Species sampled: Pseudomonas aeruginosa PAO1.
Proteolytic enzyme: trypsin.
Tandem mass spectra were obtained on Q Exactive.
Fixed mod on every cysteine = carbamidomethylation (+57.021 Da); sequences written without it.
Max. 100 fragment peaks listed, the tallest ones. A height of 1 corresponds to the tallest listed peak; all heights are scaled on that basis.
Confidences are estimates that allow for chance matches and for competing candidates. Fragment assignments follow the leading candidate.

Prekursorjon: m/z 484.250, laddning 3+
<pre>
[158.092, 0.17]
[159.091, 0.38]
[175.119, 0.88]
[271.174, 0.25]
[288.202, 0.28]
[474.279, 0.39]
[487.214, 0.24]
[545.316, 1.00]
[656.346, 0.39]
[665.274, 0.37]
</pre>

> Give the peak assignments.
175.119 y1, 288.202 y2, 474.279 y3, 545.316 y4, 665.274 b5, 158.092 y1-NH3, 271.174 y2-NH3, 656.346 y5-NH3, 159.091 imm W

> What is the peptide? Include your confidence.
{"KYDEELQAWLR": 0.99}

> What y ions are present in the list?
y1, y2, y3 and y4.

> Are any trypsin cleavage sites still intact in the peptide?
1; cleavage was missed after K1.

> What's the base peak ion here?
Peak m/z 545.316 -> y4: the last 4 residues (AWLR), charge 1+.